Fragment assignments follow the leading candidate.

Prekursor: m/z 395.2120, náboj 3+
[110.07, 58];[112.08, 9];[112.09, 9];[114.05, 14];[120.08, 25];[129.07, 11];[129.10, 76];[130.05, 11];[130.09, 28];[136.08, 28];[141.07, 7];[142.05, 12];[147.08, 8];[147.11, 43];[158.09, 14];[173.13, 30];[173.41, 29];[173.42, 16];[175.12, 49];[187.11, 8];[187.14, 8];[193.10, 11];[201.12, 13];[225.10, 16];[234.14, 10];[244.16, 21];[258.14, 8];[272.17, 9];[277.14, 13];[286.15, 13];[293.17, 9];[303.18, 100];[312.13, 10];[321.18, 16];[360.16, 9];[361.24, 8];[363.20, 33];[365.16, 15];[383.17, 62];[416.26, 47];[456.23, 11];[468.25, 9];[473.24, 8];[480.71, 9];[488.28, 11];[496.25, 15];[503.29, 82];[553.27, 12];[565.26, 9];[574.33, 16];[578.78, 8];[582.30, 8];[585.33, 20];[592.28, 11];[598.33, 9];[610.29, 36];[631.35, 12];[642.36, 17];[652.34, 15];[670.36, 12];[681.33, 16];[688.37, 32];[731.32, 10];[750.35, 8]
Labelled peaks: 303.18 = y3, 503.29 = y5, 383.17 = b4, 110.07 = imm(H), 175.12 = y1, 416.26 = y4, 610.29 = b7, 688.37 = y8, 173.13 = int SL-CO, 681.33 = b8, 574.33 = y6, 225.10 = b2, 365.16 = b4-H2O, 496.25 = b5, 158.09 = y1-NH3, 277.14 = b6(2+), 286.15 = y3-NH3, 201.12 = int SL, 670.36 = y8-H2O, 631.35 = y7, 553.27 = b6, 592.28 = b7-H2O, 129.07 = int GA, 312.13 = b3, 468.25 = a5, 112.09 = imm(R-NH3), 258.14 = int SLG, 750.35 = b9-H2O, 582.30 = a7
Proposed peptide: HSSALGGASLGAR, probability 99%
Molecular formula: C48H82N18O17
Bond coverage: 10 of 12
Protein match: N-acetyl-D-glucosamine kinase (NAGK, Q9UJ70)
Location: 309-321
Species: Homo sapiens

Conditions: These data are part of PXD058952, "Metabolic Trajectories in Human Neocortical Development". The sample material stems from Homo sapiens. Peptides were produced with trypsin as the protease. The instrument in this experiment was Orbitrap Fusion; ions were fragmented by HCD.